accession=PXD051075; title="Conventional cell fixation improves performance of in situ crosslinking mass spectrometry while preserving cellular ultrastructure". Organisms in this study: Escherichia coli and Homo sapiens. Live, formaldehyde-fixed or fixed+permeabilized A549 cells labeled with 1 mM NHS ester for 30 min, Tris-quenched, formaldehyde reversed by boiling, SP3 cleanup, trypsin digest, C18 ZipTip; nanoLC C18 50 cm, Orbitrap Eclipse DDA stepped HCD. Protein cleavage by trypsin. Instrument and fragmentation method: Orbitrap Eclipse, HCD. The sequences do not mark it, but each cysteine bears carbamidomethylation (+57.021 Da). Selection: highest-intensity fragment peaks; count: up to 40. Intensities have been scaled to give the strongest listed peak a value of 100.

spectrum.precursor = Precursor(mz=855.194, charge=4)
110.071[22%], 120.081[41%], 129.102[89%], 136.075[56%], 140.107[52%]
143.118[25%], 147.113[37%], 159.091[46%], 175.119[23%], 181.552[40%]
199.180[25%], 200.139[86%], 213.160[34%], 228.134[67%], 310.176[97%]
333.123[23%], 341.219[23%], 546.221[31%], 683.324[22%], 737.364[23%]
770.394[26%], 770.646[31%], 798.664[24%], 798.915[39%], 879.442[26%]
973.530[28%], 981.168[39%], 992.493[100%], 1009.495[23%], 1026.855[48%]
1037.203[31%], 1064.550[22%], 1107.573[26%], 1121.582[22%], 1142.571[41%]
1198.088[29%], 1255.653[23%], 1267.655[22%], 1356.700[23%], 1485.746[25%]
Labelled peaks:
147.113  y1
310.176  y2
992.493  y8
1267.655  y10
228.134  b2
341.219  b3
737.364  b7
1107.573  b10
129.102  y1-18
200.139  a2
213.160  LV internal
683.324  PEELVD internal
110.071  Imm-H
120.081  Imm-F
136.075  Imm-Y
159.091  Imm-W
Top hit: NIIHGSDSVK[+56.0262]SAEKEISLWFKPEELVDYK
P(correct): 20%
Other contenders: NIIHGSDSVKSAEKEISLWFK[+56.0262]PEELVDYK, 5%; NIIHGSDSVKSAEK[+56.0262]EISLWFKPEELVDYK, 5%
Measured neutral mass: 3416.747 Da